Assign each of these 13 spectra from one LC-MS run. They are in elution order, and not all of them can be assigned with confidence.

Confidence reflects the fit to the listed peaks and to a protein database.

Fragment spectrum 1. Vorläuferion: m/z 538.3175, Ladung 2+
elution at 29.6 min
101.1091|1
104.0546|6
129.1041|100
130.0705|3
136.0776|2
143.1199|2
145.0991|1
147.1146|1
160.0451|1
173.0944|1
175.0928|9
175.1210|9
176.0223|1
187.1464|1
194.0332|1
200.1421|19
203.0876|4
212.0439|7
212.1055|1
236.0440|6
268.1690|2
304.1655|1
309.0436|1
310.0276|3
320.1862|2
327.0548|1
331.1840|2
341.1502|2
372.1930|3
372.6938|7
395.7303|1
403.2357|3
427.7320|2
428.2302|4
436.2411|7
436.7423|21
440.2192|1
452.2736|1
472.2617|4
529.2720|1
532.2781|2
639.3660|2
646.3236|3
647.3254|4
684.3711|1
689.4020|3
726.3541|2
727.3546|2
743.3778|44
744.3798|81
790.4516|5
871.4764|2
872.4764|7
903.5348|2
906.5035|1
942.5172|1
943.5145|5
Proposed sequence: ATLTGTDLKR, low, 60%
Measured neutral mass: 1074.620 Da
Fragment assignments: 101.1091 [Imm-K] | 145.0991 [a2] | 173.0944 [b2] | 175.1210 [y1] | 268.1690 [b3-18] | 395.7303 [y7^2] | 452.2736 [y8^2] | 689.4020 [y6] | 790.4516 [y7] | 903.5348 [y8]

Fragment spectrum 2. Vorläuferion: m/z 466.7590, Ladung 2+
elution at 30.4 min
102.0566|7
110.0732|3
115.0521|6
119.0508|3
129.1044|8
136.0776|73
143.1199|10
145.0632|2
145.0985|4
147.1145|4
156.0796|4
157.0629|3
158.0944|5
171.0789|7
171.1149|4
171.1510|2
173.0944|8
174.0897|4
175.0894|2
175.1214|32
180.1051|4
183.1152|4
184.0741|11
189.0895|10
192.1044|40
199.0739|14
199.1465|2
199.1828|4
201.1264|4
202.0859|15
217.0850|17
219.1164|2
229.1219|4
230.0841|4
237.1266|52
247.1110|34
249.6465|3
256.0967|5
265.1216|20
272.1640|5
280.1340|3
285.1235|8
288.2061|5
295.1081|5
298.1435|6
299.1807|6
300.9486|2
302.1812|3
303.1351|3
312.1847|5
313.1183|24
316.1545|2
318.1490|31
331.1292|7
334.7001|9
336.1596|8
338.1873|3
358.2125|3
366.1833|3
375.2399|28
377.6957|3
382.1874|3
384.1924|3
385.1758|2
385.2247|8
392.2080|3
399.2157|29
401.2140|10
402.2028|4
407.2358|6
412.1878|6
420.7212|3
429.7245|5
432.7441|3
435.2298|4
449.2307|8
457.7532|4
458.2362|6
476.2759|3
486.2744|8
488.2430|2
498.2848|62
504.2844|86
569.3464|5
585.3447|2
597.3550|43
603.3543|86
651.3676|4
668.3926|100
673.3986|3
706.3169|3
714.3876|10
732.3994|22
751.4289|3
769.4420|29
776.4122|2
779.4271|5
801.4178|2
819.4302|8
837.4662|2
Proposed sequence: LSDLDTIR, medium, 80%
Measured neutral mass: 931.503 Da
Fragment assignments: 158.0944 [y1-17] | 175.1214 [y1] | 183.1152 [b2-18] | 201.1264 [b2] | 288.2061 [y2] | 298.1435 [b3-18] | 316.1545 [b3] | 401.2140 [y7-18^2] | 457.7532 [precursor-18^2] | 486.2744 [y4-18] | 504.2844 [y4] | 714.3876 [y6-18] | 732.3994 [y6] | 801.4178 [y7-18] | 819.4302 [y7]
Probable co-eluting peptide: GGSEVESLR, charge 2, m/z 467.24; its peaks: 115.0521 [b2] | 202.0859 [b3] | 331.1292 [b4] | 375.2399 [y3] | 603.3543 [y5]

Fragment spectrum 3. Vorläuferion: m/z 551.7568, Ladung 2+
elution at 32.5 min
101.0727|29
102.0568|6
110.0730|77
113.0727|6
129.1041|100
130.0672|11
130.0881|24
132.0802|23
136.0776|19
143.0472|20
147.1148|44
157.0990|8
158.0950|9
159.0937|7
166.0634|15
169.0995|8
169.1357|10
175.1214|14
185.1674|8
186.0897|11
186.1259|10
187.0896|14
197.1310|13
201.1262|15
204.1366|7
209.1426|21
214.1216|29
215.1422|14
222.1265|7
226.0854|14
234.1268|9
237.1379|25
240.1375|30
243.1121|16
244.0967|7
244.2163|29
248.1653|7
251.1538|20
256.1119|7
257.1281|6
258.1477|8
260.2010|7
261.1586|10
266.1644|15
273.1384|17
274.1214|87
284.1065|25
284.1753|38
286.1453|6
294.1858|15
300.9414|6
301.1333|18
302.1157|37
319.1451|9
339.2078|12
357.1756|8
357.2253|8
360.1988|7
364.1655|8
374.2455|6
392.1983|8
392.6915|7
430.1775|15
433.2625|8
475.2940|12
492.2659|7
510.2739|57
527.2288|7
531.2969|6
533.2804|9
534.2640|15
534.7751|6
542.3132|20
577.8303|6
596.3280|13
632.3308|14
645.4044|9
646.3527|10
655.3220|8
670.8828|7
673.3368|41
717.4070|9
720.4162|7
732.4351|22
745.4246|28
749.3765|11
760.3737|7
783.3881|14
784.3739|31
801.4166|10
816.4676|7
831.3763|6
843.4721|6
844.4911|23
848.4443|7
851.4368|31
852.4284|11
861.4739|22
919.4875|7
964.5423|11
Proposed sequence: DWQYPEHK, fairly high, 85%
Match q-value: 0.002
Measured neutral mass: 1101.499 Da
Fragment assignments: 101.0727 [Imm-Q] | 102.0568 [Imm-E] | 110.0730 [Imm-H] | 129.1041 [y1-18] | 130.0881 [y1-17] | 136.0776 [Imm-Y] | 147.1148 [y1] | 159.0937 [Imm-W] | 266.1644 [y2-18] | 274.1214 [a2] | 284.1065 [b2-18] | 284.1753 [y2] | 302.1157 [b2] | 364.1655 [internal PEH] | 392.1983 [y6-18^2] | 392.6915 [y6-17^2] | 430.1775 [b3] | 492.2659 [y4-18] | 510.2739 [y4] | 527.2288 [internal YPEH] | 655.3220 [y5-18] | 673.3368 [y5] | 783.3881 [y6-18] | 784.3739 [y6-17]
Probable co-eluting peptide: NQESGLTNIK, charge 2, m/z 552.30; its peaks: 243.1121 [b2] | 260.2010 [y2] | 374.2455 [y3] | 475.2940 [y4] | 645.4044 [y6] | 732.4351 [y7] | 861.4739 [y8]

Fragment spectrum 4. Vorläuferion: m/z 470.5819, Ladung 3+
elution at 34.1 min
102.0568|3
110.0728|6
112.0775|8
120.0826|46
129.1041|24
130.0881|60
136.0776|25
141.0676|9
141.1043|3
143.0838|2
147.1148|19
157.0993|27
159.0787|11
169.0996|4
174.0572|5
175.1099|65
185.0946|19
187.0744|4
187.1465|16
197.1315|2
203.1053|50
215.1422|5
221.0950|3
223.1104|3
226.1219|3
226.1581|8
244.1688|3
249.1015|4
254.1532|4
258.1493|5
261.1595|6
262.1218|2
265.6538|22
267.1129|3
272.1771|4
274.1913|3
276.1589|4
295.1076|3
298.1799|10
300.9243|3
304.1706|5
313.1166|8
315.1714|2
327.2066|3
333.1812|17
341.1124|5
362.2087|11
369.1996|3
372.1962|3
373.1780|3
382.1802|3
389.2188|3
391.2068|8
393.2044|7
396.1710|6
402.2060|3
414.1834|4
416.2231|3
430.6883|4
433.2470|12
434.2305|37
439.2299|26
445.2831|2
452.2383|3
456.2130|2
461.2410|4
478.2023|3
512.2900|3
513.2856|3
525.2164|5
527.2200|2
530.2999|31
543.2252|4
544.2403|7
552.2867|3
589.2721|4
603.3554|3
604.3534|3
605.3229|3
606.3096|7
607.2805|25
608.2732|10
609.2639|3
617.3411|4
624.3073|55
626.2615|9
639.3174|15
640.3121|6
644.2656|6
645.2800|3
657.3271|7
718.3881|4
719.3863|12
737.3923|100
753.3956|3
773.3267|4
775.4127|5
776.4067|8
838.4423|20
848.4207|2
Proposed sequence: DIWEKLYNEAK with an M+1 precursor, low, 45%
Measured neutral mass: 1408.724 Da (M+1 peak)
Fragment assignments: 102.0568 [Imm-E] | 129.1041 [y1-18] | 130.0881 [y1-17] | 136.0776 [Imm-Y] | 147.1148 [y1] | 369.1996 [y6^2] | 433.2470 [y7^2] | 461.2410 [y4] | 478.2023 [internal YNEA] | 607.2805 [y5-17] | 624.3073 [y5] | 719.3863 [y6-18] | 737.3923 [y6]

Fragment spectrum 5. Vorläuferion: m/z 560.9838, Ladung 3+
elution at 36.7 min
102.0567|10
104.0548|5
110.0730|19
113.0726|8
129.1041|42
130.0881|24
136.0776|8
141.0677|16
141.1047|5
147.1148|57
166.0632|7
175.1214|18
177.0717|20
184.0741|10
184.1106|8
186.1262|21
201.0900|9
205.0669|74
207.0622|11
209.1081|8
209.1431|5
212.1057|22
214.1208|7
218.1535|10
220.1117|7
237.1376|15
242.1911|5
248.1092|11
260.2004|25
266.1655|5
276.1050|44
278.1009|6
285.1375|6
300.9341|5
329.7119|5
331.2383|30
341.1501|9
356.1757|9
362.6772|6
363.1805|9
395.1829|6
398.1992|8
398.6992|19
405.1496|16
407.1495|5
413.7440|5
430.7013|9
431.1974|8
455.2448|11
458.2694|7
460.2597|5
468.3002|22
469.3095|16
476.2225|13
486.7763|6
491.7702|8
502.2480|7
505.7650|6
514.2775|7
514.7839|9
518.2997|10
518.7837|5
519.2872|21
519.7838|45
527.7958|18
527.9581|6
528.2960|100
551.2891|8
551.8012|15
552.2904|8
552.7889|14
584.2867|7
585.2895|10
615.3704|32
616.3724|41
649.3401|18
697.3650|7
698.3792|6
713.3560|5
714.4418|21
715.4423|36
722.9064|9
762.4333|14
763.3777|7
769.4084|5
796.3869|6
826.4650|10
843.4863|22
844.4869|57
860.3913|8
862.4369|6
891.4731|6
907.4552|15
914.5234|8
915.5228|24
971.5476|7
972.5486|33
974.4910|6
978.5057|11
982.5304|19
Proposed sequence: VHKPLQSELMNSVAK, fairly high, 90%
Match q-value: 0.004
Measured neutral mass: 1679.930 Da
Fragment assignments: 102.0567 [Imm-E] | 104.0548 [Imm-M] | 110.0730 [Imm-H] | 129.1041 [y1-18] | 130.0881 [y1-17] | 147.1148 [y1] | 209.1431 [a2] | 218.1535 [y2] | 237.1376 [b2] | 460.2597 [b8^2] | 518.2997 [y5] | 527.9581 [y14^3] | 649.3401 [y6] | 722.9064 [y13^2] | 762.4333 [y7] | 891.4731 [y8] | 978.5057 [y9]
Probable co-eluting peptide: M[+15.9949]GAEVFHALK, charge 2, m/z 559.79; its peaks: 205.0669 [b2] | 260.2004 [y2] | 276.1050 [b3] | 331.2383 [y3] | 405.1496 [b4] | 468.3002 [y4] | 615.3704 [y5] | 714.4418 [y6] | 843.4863 [y7] | 914.5234 [y8] | 971.5476 [y9]

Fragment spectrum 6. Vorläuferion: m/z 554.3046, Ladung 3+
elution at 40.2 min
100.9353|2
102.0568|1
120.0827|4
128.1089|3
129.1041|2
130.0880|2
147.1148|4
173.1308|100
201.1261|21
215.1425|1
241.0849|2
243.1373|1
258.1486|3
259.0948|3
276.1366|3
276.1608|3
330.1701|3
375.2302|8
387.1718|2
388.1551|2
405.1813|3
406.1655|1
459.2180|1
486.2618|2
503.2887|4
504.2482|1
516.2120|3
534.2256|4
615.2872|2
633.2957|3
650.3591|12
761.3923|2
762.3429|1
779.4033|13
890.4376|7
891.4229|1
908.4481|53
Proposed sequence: GTGVQSLELDTGKVEK, low, 50%
Measured neutral mass: 1659.892 Da
Fragment assignments: 130.0880 [y1-17] | 147.1148 [y1] | 258.1486 [y2-18] | 276.1608 [y2] | 375.2302 [y3]

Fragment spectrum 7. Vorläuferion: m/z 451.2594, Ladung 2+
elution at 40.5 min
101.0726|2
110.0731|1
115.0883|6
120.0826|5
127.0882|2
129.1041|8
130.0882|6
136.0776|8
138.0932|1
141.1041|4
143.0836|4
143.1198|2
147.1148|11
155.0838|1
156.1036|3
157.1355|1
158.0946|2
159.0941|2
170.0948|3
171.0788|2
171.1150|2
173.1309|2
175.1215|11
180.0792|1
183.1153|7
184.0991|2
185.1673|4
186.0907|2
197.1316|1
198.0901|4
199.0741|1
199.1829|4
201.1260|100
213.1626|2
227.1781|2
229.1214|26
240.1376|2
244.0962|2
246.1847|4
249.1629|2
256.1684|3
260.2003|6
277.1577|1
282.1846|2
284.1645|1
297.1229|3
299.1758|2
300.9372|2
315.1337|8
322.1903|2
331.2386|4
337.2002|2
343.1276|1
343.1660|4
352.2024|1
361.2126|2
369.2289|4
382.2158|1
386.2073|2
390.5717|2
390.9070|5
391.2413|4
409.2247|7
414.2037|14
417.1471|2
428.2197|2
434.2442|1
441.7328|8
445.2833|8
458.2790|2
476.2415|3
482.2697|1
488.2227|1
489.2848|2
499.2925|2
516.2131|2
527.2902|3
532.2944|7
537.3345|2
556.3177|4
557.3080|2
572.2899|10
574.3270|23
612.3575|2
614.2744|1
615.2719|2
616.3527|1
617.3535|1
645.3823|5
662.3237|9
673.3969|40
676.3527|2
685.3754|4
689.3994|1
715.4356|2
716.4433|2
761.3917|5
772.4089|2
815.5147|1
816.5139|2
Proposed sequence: DLVENAIK, fairly high, 95%
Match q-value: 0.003
Measured neutral mass: 900.504 Da
Fragment assignments: 129.1041 [y1-18] | 130.0882 [y1-17] | 147.1148 [y1] | 158.0946 [internal NA-28] | 185.1673 [internal LV-28] | 186.0907 [internal NA] | 201.1260 [a2] | 213.1626 [internal LV] | 229.1214 [b2] | 244.0962 [internal EN] | 260.2003 [y2] | 297.1229 [internal ENA-18] | 299.1758 [internal NAI] | 315.1337 [internal ENA] | 331.2386 [y3] | 337.2002 [y6^2] | 343.1660 [internal VEN] | 414.2037 [internal VENA] | 428.2197 [internal ENAI] | 445.2833 [y4] | 556.3177 [y5-18] | 574.3270 [y5] | 673.3969 [y6]
Probable co-eluting peptide: AAVWDDVK, charge 2, m/z 452.24; its peaks: 143.0836 [b2] | 246.1847 [y2] | 361.2126 [y3] | 476.2415 [y4] | 662.3237 [y5] | 761.3917 [y6]

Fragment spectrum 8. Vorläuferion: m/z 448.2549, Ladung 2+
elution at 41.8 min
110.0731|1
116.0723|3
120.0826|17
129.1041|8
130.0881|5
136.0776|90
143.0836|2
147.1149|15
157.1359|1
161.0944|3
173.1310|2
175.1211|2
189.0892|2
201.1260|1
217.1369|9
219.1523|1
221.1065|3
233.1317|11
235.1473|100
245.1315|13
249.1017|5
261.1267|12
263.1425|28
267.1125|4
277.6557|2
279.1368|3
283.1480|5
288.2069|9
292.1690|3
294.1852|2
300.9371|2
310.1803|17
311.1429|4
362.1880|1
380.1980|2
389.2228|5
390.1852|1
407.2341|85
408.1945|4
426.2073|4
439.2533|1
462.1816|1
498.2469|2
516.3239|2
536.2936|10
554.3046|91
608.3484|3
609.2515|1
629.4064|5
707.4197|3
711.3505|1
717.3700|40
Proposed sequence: STVSNIFK, low, 40% / SLSLSNFK, very low, 10%
The evidence is split between these peptides.
Measured neutral mass: 894.495 Da
Fragment assignments under the best match: 120.0826 [Imm-F] | 129.1041 [y1-18] | 130.0881 [y1-17] | 147.1149 [y1] | 161.0944 [a2] | 189.0892 [b2] | 294.1852 [y2] | 439.2533 [precursor-18^2] | 608.3484 [y5] | 707.4197 [y6]

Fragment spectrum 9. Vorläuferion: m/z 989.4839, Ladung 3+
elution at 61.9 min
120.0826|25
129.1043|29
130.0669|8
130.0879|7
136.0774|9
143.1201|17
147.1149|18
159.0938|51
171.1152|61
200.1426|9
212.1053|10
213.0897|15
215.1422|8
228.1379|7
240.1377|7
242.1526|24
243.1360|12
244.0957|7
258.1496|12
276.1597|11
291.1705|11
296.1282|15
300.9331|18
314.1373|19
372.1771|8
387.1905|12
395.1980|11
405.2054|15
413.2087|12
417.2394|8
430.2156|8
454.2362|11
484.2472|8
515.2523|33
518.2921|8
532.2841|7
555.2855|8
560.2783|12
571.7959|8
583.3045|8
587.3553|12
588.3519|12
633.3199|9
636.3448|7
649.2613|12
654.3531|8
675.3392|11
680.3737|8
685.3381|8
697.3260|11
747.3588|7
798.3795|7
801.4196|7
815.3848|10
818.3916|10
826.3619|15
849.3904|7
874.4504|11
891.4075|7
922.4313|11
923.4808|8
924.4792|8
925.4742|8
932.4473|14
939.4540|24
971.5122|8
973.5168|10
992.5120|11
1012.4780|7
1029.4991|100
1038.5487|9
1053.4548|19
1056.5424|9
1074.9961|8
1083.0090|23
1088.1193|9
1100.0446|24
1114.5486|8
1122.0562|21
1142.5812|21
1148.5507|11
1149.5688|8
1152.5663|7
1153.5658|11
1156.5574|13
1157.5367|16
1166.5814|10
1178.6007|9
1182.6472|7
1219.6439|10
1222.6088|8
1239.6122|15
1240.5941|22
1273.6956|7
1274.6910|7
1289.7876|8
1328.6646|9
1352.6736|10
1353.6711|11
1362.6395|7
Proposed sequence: no confident match
Measured neutral mass: 2965.430 Da

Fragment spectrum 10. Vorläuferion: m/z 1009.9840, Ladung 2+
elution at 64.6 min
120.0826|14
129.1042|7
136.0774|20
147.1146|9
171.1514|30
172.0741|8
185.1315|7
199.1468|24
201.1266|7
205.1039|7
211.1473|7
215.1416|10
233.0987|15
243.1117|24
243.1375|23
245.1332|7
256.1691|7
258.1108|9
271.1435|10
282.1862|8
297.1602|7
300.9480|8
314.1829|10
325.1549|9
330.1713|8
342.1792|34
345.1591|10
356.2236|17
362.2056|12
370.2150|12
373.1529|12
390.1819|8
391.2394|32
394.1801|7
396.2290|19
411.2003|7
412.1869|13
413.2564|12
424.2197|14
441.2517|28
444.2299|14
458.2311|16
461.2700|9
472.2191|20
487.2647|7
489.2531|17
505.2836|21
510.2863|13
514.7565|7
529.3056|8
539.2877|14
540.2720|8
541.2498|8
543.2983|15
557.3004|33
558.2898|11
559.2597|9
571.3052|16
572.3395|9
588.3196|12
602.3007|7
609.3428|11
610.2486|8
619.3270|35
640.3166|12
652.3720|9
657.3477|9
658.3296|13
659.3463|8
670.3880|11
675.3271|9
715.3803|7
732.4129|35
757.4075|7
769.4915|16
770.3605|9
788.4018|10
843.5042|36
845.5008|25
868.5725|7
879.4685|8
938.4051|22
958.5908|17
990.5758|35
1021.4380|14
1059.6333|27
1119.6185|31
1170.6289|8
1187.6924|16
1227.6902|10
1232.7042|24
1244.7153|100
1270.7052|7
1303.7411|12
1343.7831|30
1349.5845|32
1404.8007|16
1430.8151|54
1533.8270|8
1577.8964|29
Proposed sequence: SLEQVIPQGEPYFSDYF, fairly high, 85%
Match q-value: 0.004
Measured neutral mass: 2017.953 Da
Fragment assignments: 120.0826 [Imm-F] | 136.0774 [Imm-Y] | 201.1266 [b2] | 330.1713 [b3] | 458.2311 [b4] | 529.3056 [a5] | 539.2877 [b5-18] | 540.2720 [b5-17] | 557.3004 [b5] | 652.3720 [b6-18] | 670.3880 [b6] | 938.4051 [y7] | 1349.5845 [y11]
Probable co-eluting peptide: EIIMETALEFPLTAVGASK, charge 2, m/z 1010.56; its peaks: 147.1146 [y1] | 243.1375 [b2] | 356.2236 [b3] | 362.2056 [y4] | 487.2647 [b4] | 788.4018 [b7] | 843.5042 [y9] | 990.5758 [y10] | 1119.6185 [y11] | 1232.7042 [y12] | 1303.7411 [y13] | 1404.8007 [y14]

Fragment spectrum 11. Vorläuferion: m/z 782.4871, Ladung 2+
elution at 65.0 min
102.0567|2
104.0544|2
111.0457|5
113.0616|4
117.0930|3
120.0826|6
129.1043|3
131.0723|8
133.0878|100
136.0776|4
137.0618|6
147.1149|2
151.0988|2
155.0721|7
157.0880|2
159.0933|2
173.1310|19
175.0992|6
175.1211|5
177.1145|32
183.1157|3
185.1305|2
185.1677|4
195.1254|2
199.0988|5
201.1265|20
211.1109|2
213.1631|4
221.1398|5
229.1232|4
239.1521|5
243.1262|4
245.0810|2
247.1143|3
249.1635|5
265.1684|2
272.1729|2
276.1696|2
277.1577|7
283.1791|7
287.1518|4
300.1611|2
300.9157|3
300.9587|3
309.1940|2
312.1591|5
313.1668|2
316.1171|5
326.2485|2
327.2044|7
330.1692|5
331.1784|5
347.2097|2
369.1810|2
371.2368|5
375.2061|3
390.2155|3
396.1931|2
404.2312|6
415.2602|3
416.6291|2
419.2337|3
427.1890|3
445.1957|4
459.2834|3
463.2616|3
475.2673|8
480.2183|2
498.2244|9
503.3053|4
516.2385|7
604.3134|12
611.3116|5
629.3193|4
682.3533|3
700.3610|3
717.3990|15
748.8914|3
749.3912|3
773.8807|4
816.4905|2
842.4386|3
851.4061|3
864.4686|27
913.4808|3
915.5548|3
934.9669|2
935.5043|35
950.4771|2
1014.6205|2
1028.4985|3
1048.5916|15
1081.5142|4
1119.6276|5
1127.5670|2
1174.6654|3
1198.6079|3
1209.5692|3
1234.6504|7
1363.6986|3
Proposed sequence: unidentified
Measured neutral mass: 1562.960 Da

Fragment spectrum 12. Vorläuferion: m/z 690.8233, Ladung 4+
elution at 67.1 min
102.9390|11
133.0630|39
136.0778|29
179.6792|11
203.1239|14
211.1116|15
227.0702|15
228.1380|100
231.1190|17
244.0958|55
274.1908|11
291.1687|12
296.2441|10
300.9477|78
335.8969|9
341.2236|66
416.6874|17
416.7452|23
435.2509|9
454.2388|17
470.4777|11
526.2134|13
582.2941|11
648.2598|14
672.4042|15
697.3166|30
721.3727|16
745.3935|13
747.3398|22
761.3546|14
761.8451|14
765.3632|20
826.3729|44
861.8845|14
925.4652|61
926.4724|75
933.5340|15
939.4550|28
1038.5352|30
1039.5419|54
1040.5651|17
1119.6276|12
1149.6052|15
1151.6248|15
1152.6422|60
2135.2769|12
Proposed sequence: none found
Measured neutral mass: 2759.264 Da

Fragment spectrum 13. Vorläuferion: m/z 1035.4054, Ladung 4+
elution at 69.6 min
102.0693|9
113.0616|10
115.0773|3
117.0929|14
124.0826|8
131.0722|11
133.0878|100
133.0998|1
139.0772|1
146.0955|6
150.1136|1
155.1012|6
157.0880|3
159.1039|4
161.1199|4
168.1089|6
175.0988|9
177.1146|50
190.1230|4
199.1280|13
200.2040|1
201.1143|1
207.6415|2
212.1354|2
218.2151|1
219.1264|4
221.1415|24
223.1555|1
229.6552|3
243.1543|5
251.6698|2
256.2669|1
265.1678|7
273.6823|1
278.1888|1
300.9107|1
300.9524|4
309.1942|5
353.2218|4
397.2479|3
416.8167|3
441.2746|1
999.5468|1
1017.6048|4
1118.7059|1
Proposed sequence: no peptide assigned
Measured neutral mass: 4137.592 Da

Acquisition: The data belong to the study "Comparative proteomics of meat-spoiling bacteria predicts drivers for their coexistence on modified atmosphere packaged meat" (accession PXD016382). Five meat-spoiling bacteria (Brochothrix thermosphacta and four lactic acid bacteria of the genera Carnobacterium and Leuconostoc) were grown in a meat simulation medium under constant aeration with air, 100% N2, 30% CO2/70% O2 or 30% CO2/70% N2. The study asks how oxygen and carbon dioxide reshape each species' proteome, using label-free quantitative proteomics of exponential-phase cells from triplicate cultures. Sample conditions: material: bacterial cells; medium: meat simulation medium; time: exponential growth phase. Digested with trypsin. Fragment spectra were generated by HCD and measured on Q Exactive HF-X.